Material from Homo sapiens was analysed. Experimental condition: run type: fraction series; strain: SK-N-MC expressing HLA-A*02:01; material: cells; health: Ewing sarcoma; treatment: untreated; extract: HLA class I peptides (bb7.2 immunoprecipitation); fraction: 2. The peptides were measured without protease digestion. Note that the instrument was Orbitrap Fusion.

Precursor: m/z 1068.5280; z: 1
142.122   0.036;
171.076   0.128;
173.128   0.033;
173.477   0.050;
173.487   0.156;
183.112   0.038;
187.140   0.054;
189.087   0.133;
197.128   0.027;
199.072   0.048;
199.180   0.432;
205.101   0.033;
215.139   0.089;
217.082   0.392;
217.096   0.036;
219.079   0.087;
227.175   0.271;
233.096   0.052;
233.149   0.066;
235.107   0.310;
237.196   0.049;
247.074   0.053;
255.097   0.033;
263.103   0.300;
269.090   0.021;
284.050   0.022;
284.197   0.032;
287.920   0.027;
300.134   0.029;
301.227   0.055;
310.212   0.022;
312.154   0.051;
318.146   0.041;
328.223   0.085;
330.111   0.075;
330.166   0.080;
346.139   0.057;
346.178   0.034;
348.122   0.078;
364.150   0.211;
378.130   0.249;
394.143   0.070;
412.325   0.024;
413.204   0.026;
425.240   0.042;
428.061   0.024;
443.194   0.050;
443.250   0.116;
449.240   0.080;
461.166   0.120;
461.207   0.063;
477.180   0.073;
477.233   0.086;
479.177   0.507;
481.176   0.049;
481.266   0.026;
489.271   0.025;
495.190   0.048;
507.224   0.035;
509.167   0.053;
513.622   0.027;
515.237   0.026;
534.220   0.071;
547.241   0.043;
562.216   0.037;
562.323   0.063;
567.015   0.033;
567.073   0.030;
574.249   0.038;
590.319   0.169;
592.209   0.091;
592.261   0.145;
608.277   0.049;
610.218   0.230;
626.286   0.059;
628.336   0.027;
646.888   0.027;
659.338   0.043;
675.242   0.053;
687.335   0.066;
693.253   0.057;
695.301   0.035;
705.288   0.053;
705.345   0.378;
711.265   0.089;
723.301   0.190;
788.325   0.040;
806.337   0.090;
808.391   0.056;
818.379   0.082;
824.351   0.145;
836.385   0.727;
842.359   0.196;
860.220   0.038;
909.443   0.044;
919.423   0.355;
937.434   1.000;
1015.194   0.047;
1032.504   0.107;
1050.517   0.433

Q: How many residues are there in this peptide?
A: 9 residues long.

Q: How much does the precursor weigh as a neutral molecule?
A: 1067.521 Da, which is the difference m/z − 1.00728 multiplied by 1.

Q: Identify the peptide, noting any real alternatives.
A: IITDFDMTL (almost certain)

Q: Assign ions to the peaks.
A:
y2: 233.149
y5: 626.286
y7: 842.359
b2: 227.175
b3: 328.223
b4: 443.250
b5: 590.319
b6: 705.345
b7: 836.385
b8: 937.434
y2-H2O: 215.139
y3-H2O: 346.178
y4-H2O: 461.207
y5-H2O: 608.277
y6-H2O: 723.301
y7-H2O: 824.351
b4-H2O: 425.240
b6-H2O: 687.335
b7-H2O: 818.379
b8-H2O: 919.423
a2: 199.180
a5: 562.323
a7: 808.391
a8: 909.443
precursor-H2O: 1050.517
internal-TD-CO: 189.087
internal-TD-H2O: 199.072
internal-MT-CO: 205.101
internal-TD: 217.082
internal-DM-CO: 219.079
internal-MT: 233.096
internal-DF-CO: 235.107
internal-DM: 247.074
internal-DF: 263.103
internal-ITD-H2O: 312.154
internal-DMT-H2O: 330.111
internal-ITD: 330.166
internal-TDF-H2O: 346.139
internal-DMT: 348.122
internal-TDF: 364.150
internal-DFD: 378.130
internal-FDM: 394.143
internal-ITDF: 477.233
internal-TDFD: 479.177
internal-FDMT: 495.190
internal-DFDM: 509.167

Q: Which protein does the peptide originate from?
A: Cytosolic 5'-nucleotidase 3A (NT5C3A, Q9H0P0), residues 85 to 93.

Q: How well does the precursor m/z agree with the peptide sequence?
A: Calculated m/z: 1068.5282; error: -0.2 ppm.